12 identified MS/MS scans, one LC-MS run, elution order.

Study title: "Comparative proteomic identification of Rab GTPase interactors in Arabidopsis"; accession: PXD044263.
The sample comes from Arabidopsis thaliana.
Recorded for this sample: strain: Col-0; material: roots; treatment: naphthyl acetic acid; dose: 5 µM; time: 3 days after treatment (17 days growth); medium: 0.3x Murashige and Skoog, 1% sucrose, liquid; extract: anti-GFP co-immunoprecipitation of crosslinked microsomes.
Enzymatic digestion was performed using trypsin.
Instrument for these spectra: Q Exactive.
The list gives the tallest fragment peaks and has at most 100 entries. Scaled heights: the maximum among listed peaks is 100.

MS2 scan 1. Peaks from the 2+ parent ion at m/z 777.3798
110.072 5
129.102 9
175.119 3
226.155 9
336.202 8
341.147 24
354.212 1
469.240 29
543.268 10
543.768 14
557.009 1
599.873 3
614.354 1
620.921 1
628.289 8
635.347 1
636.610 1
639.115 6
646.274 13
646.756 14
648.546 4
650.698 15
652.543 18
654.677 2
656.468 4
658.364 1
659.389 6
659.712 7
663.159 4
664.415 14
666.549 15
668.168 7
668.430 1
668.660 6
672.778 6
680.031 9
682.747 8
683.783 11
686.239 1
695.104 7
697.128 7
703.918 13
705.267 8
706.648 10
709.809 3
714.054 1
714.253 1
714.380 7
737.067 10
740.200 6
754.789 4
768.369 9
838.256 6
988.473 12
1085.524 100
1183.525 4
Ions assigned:
175.119 → y1+
988.473 → y10+
1085.524 → y11+
543.268 → y11++
226.155 → b2+
354.212 → b3+
469.240 → b4+
1183.525 → y12-NH3+
336.202 → b3-H2O+
768.369 → parent-H2O++
341.147 → int(PQD)
Call: KPQDPPSSSSSSPPR (fairly confident, 90%)
Modified residues: none; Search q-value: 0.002

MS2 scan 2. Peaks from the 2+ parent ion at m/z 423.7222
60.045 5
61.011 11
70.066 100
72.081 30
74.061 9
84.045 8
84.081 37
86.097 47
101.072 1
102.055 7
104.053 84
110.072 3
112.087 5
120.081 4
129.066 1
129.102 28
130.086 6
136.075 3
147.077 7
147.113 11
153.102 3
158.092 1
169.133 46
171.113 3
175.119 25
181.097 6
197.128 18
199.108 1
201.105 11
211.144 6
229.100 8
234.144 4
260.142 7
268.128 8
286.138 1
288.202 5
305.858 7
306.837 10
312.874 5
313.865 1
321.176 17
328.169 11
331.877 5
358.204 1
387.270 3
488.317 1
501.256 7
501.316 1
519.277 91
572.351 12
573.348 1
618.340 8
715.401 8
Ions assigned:
147.113 → y1+
234.144 → y2+
321.176 → y3+
519.277 → y5+
260.142 → y5++
618.340 → y6+
715.401 → y7+
358.204 → y7++
229.100 → b2+
328.169 → b3+
129.102 → y1-H2O+
130.086 → y1-NH3+
201.105 → a2+
169.133 → int(PV-CO)
171.113 → int(PT-CO)
181.097 → int(PT-H2O)
197.128 → int(PV)
199.108 → int(PT)
268.128 → int(PTS-H2O)
286.138 → int(PTS)
60.045 → immonium S
70.066 → immonium P
72.081 → immonium V
74.061 → immonium T
84.081 → immonium K-NH3
104.053 → immonium M
Call: MPVPTSSK (confident, 99%)
Modified residues: none; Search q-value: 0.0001

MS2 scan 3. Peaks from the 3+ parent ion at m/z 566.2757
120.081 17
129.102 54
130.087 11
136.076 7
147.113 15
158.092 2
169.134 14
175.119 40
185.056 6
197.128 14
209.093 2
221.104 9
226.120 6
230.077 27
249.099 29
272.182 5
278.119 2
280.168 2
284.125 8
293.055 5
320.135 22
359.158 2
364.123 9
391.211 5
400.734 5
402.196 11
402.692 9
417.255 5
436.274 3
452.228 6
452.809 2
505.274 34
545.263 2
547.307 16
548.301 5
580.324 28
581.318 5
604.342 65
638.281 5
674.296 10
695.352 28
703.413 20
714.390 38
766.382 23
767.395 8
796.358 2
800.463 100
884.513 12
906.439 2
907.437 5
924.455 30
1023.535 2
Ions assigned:
147.113 → y1+
417.255 → y3+
580.324 → y4+
695.352 → y5+
766.382 → y6+
924.455 → y8+
1023.535 → y9+
359.158 → b3+
545.263 → b5+
674.296 → b6+
129.102 → y1-H2O+
130.087 → y1-NH3+
906.439 → y8-H2O+
907.437 → y8-NH3+
226.120 → b2-H2O+
136.076 → immonium Y
Call: DKDSVEVGTADYNRK (confident, 99%)
Modified residues: none; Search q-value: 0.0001
Looks chimeric with: DNTPVVTTQR [z=2] - y1+ 175.119, b2+ 230.077, y4+ 505.274, y5+ 604.342, y6+ 703.413, y7+ 800.463

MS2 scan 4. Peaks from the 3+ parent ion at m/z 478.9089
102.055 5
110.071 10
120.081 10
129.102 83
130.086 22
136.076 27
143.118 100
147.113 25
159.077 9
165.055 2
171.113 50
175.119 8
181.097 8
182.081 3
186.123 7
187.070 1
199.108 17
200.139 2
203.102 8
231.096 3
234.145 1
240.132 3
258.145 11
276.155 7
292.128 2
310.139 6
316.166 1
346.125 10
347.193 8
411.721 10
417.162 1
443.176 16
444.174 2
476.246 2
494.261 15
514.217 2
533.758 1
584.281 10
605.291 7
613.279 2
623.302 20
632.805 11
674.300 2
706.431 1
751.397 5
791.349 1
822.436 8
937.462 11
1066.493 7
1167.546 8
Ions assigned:
147.113 → y1+
276.155 → y2+
347.193 → y3+
494.261 → y4+
623.302 → y5+
751.397 → y6+
822.436 → y7+
411.721 → y7++
937.462 → y8+
533.758 → y9++
1167.546 → y10+
584.281 → y10++
632.805 → y11++
171.113 → b2+
613.279 → b6+
129.102 → y1-H2O+
130.086 → y1-NH3+
258.145 → y2-H2O+
476.246 → y4-H2O+
605.291 → y5-H2O+
143.118 → a2+
159.077 → int(DA-CO)
181.097 → int(PT-H2O)
187.070 → int(DA)
199.108 → int(PT)
200.139 → int(AK)
203.102 → int(TE-CO)
231.096 → int(TE)
346.125 → int(TED)
417.162 → int(TEDA)
443.176 → int(PTED)
514.217 → int(PTEDA)
102.055 → immonium E
120.081 → immonium F
Call: AVPTEDAKEFAEK (confident, 99%)
Modified residues: none; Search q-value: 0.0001

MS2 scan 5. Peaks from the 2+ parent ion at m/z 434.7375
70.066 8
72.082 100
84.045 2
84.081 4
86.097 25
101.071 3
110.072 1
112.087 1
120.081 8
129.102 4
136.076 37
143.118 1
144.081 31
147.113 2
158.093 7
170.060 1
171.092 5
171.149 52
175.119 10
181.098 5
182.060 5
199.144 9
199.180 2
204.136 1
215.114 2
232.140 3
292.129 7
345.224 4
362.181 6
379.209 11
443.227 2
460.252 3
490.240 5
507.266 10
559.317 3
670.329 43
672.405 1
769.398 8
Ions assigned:
175.119 → y1+
232.140 → y2+
379.209 → y3+
507.266 → y4+
670.329 → y5+
769.398 → y6+
199.144 → b2+
158.093 → y1-NH3+
215.114 → y2-NH3+
362.181 → y3-NH3+
490.240 → y4-NH3+
171.149 → a2+
292.129 → int(YQ)
72.082 → immonium V
84.045 → immonium Q-NH3
101.071 → immonium Q
112.087 → immonium R-NH3
120.081 → immonium F
136.076 → immonium Y
Call: VVYQFGR (confident, 99%)
Modified residues: none; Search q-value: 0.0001

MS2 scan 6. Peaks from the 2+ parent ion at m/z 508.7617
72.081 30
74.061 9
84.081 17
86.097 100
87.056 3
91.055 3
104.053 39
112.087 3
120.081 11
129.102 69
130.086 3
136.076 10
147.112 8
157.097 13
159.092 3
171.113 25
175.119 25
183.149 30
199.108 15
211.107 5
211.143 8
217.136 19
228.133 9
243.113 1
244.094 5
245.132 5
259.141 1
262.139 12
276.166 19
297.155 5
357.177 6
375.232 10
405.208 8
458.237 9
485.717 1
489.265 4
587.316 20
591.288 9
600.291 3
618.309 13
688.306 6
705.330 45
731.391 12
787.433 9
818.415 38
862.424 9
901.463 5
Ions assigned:
175.119 → y1+
276.166 → y2+
405.208 → y3+
591.288 → y4+
705.330 → y5+
818.415 → y6+
458.237 → y7++
199.108 → b2+
259.141 → y2-NH3+
688.306 → y5-NH3+
74.061 → a1+
171.113 → a2+
183.149 → int(PL-CO)
211.143 → int(PL)
228.133 → int(LN)
86.097 → immonium L/I
87.056 → immonium N
112.087 → immonium R-NH3
159.092 → immonium W
Call: TPLNWETR (confident, 99%)
Modified residues: none; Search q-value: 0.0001

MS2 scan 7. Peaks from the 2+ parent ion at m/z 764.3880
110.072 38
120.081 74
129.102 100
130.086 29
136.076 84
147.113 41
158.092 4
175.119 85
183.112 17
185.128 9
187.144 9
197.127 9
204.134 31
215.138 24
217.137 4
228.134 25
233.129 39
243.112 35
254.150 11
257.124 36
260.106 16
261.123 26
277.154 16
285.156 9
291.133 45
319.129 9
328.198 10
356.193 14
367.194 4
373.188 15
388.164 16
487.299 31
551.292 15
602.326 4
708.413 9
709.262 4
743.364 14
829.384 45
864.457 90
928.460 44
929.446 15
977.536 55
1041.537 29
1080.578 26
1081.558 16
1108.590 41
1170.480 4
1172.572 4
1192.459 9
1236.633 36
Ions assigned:
175.119 → y1+
551.292 → y4+
829.384 → y6+
928.460 → y7+
1041.537 → y8+
1172.572 → y9+
228.134 → b3+
285.156 → b4+
356.193 → b5+
158.092 → y1-NH3+
487.299 → y4-CH4SO+
602.326 → y5-CH4SO+
864.457 → y7-CH4SO+
977.536 → y8-CH4SO+
1236.633 → y11-CH4SO+
328.198 → a5+
260.106 → int(GAM)
373.188 → int(GAML)
136.076 → immonium Y
Call: GAVGAMLVYDM[+15.9949]TKR (confident, 99%)
Modified residues: oxidation on M11; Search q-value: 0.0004

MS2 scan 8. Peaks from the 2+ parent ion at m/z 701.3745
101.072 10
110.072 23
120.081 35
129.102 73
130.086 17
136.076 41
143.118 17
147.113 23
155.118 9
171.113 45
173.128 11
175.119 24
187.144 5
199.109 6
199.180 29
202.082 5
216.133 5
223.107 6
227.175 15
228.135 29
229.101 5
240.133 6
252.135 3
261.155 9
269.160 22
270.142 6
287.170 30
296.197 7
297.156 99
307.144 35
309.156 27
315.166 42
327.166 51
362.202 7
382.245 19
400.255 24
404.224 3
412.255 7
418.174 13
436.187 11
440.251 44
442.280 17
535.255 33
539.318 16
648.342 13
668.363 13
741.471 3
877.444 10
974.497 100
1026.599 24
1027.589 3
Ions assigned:
147.113 → y1+
307.144 → y2+
436.187 → y3+
535.255 → y4+
648.342 → y5+
877.444 → y7+
974.497 → y8+
171.113 → b2+
228.135 → b3+
315.166 → b4+
129.102 → y1-H2O+
130.086 → y1-NH3+
418.174 → y3-H2O+
297.156 → b4-H2O+
143.118 → a2+
287.170 → a4+
199.109 → int(PT)
202.082 → int(GGS)
309.156 → int(PTQ-H2O)
327.166 → int(PTQ)
440.251 → int(IPTQ)
539.318 → int(PTQIV)
668.363 → int(PTQIVE)
101.072 → immonium Q
Call: LGGSIPTQIVEC[+57.0215]K (confident, 99%)
Modified residues: carbamidomethylation on C12; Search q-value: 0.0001

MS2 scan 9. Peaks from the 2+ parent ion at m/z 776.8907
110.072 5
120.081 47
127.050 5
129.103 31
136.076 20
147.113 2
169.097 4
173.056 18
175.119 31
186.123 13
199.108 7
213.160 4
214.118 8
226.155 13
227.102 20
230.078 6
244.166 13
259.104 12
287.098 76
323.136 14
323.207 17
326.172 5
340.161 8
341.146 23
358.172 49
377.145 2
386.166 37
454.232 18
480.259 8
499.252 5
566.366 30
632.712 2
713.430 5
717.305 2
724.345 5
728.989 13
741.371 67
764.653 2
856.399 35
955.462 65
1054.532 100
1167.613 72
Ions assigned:
175.119 → y1+
480.259 → y4+
741.371 → y6+
856.399 → y7+
955.462 → y8+
1054.532 → y9+
1167.613 → y10+
173.056 → b2+
287.098 → b3+
386.166 → b4+
499.252 → b5+
724.345 → y6-NH3+
259.104 → a3+
358.172 → a4+
186.123 → int(NV-CO)
213.160 → int(VI)
214.118 → int(NV)
230.078 → int(DN)
377.145 → int(DNF)
120.081 → immonium F
Call: GDNVIVVDNFFTGR (confident, 99%)
Modified residues: none; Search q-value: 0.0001

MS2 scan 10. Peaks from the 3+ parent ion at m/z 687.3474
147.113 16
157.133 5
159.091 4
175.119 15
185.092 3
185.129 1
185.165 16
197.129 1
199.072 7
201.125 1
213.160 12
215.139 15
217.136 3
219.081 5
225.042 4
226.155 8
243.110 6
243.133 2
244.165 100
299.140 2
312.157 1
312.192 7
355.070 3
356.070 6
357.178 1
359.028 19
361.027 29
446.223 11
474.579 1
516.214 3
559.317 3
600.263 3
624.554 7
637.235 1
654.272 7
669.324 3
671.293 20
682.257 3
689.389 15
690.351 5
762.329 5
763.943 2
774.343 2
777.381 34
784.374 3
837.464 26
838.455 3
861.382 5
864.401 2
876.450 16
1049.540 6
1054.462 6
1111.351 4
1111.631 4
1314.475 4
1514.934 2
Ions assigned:
147.113 → y1+
244.165 → y2+
446.223 → y4+
559.317 → y5+
690.351 → y6+
777.381 → y7+
876.450 → y8+
243.133 → b2+
357.178 → b3+
600.263 → b5+
671.293 → b6+
784.374 → b7+
226.155 → y2-H2O+
654.272 → b6-NH3+
1054.462 → b10-NH3+
215.139 → a2+
157.133 → int(AI-CO)
185.129 → int(AI)
185.165 → int(IV-CO)
201.125 → int(LS)
213.160 → int(IV)
219.081 → int(SM)
243.110 → int(NQ)
Call: LENQDAIDTAIVSMLSDPK (confident, 99%)
Modified residues: none; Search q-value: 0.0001

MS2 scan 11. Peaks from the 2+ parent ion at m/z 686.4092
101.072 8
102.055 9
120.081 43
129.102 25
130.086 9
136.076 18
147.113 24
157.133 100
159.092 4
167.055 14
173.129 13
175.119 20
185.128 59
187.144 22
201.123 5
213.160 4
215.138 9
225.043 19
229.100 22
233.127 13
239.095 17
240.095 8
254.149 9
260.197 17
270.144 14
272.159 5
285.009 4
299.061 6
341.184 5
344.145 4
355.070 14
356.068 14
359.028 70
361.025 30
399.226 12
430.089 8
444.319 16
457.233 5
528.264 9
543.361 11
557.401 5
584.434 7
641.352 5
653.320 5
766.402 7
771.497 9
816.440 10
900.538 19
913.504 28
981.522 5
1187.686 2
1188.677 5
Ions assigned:
147.113 → y1+
260.197 → y2+
444.319 → y4+
557.401 → y5+
771.497 → y7+
900.538 → y8+
1187.686 → y11+
185.128 → b2+
272.159 → b3+
129.102 → y1-H2O+
130.086 → y1-NH3+
254.149 → b3-H2O+
341.184 → b4-H2O+
981.522 → b10-H2O+
157.133 → a2+
344.145 → int(EDV)
399.226 → int(DVIA)
102.055 → immonium E
Call: ALSSLEDVIAILK (confident, 99%)
Modified residues: none; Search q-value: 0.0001

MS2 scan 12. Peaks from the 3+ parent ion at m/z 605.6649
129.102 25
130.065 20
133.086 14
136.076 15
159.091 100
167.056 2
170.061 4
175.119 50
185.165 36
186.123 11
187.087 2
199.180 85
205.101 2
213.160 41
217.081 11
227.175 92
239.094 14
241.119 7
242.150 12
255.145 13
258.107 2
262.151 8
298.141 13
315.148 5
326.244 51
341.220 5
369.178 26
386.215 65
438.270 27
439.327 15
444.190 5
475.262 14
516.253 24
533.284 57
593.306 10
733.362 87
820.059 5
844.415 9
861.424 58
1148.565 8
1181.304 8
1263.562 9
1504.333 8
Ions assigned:
175.119 → y1+
386.215 → y4+
533.284 → y5+
733.362 → y7+
861.424 → y8+
1263.562 → y11+
227.175 → b2+
326.244 → b3+
439.327 → b4+
255.145 → y2-NH3+
516.253 → y5-NH3+
199.180 → a2+
185.165 → int(LV-CO)
213.160 → int(LV)
217.081 → int(DT)
258.107 → int(QE)
315.148 → int(WQ)
444.190 → int(WQE)
159.091 → immonium W
Call: ILVLIDTWQEAFGGPR (confident, 99%)
Modified residues: none; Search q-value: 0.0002